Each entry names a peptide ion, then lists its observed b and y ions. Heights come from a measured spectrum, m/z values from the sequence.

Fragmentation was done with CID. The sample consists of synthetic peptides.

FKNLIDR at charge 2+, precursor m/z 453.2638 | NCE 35
[175.119, 100] = y1
[276.171, 260] = b2
[290.146, 50] = y2
[379.730, 160] = y6 2+
[390.214, 80] = b3
[403.230, 140] = y3
[503.298, 40] = b4
[516.314, 190] = y4
[616.382, 30] = b5
[630.357, 999] = y5
[731.409, 70] = b6
[758.452, 10] = y6

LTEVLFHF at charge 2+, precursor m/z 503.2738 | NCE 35
[166.086, 547] = y1
[215.139, 357] = b2
[282.152, 48] = y4 2+
[303.145, 143] = y2
[344.182, 95] = b3
[420.734, 833] = b7 2+
[443.250, 238] = b4
[446.732, 452] = y7 2+
[450.214, 500] = y3
[556.334, 238] = b5
[563.298, 428] = y4
[662.366, 333] = y5
[703.403, 71] = b6
[791.409, 999] = y6
[840.461, 666] = b7
[892.456, 143] = y7

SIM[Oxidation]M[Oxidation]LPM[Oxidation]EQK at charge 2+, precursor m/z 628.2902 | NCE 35
[275.171, 30] = y2
[348.159, 40] = b3
[404.214, 30] = y3
[495.194, 60] = b4
[528.232, 999] = y8 2+
[551.249, 20] = y4
[584.774, 30] = y9 2+
[608.278, 300] = b5
[648.302, 659] = y5
[761.386, 120] = y6
[852.366, 50] = b7
[908.422, 200] = y7
[981.409, 50] = b8
[1055.457, 70] = y8
[1109.468, 60] = b9

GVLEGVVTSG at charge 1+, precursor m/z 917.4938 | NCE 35
[399.224, 30] = b4
[456.245, 20] = b5
[462.256, 20] = y5
[519.277, 50] = y6
[555.314, 370] = b6
[648.320, 90] = y7
[654.382, 909] = b7
[755.430, 819] = b8
[761.404, 160] = y8
[842.462, 999] = b9
[860.472, 10] = y9

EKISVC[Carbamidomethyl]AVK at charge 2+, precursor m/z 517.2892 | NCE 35
[147.113, 10] = y1
[246.181, 30] = y2
[258.145, 80] = b2
[317.218, 40] = y3
[371.229, 260] = b3
[388.720, 20] = y7 2+
[444.236, 20] = b8 2+
[452.768, 250] = y8 2+
[458.261, 20] = b4
[477.249, 230] = y4
[557.329, 20] = b5
[576.317, 120] = y5
[663.349, 789] = y6
[776.433, 999] = y7
[788.397, 20] = b7
[887.466, 80] = b8

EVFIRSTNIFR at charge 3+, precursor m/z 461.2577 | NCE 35
[218.139, 10] = y3 2+
[229.118, 30] = b2
[275.161, 40] = y4 2+
[322.187, 170] = y2
[323.190, 20] = b5 2+
[325.685, 40] = y5 2+
[366.706, 20] = b6 2+
[376.187, 30] = b3
[417.229, 20] = b7 2+
[435.271, 150] = y3
[447.251, 999] = y7 2+
[503.793, 360] = y8 2+
[549.314, 340] = y4
[577.327, 539] = y9 2+
[626.862, 90] = y10 2+
[650.362, 20] = y5
[737.394, 10] = y6